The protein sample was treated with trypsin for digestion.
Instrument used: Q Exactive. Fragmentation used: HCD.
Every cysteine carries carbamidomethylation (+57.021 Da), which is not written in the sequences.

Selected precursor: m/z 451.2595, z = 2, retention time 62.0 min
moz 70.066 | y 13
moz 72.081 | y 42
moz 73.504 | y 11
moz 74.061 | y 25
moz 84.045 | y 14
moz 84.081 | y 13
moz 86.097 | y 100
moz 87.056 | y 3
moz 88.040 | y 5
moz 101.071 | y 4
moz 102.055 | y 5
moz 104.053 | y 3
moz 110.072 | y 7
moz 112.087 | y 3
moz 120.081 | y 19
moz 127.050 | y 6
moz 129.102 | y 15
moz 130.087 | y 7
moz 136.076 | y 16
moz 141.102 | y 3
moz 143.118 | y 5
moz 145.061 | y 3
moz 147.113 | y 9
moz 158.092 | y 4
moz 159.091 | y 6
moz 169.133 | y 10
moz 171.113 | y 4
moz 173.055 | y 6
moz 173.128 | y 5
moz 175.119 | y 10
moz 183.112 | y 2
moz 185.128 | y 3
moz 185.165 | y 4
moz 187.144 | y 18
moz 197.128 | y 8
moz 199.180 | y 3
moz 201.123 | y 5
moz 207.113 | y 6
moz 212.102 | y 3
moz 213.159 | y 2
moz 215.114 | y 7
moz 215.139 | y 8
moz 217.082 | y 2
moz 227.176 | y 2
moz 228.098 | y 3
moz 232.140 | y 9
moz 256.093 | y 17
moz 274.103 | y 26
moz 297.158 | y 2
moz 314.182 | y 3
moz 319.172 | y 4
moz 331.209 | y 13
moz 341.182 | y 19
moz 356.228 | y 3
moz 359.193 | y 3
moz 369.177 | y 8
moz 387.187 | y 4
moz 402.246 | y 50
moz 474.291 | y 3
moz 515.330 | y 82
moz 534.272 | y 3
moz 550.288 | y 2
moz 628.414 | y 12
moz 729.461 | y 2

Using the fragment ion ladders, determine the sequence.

A neutral mass of 900.504 Da follows from the precursor at m/z 451.2595 with charge 2+.

y ladder, read from the C-terminal end, beginning with water plus a proton (19.018):
y1 175.119: +156.101 = R
y2 232.140: +57.021 = G
y3 331.209: +99.069 = V
y4 402.246: +71.037 = A
y5 515.330: +113.084 = L/I
y6 628.414: +113.084 = L/I
y7 729.461: +101.047 = T
Subtract the last y ion from the whole peptide (MH+): 172.05 = maybe D + G; order not shown

b ladder as read from the N-terminus, with a proton (1.007) as the base:
b2 173.055: +172.048 = maybe D + G; order not shown
b3 274.103: +101.048 = T
b4 387.187: +113.084 = L/I

These singly charged ions give only part of the sequence: [172.048 Da]TLLAVGR. Leu and Ile weigh the same, so both are written L.

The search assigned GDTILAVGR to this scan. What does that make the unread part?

172.048: GD, 172.048 by calculation
Whole peptide: calculated 900.503 Da, measured 900.504.

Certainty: 99%
Annotation: 175.119 (y1) | 232.140 (y2) | 331.209 (y3) | 402.246 (y4) | 515.330 (y5) | 628.414 (y6) | 729.461 (y7) | 173.055 (b2) | 274.103 (b3) | 387.187 (b4) | 158.092 (y1-NH3) | 215.114 (y2-NH3) | 314.182 (y3-NH3) | 356.228 (y7-H2O++) | 256.093 (b3-H2O) | 369.177 (b4-H2O) | 145.061 (a2) | 359.193 (a4) | 143.118 (internal AV-CO) | 171.113 (internal AV) | 185.128 (internal LA) | 187.144 (internal TI-CO) | 197.128 (internal TI-H2O) | 199.180 (internal IL-CO) | 215.139 (internal TI) | 217.082 (internal DT) | 227.176 (internal IL) | 72.081 (V immonium) | 74.061 (T immonium) | 86.097 (L/I immonium) | 88.040 (D immonium) | 112.087 (R-NH3 immonium)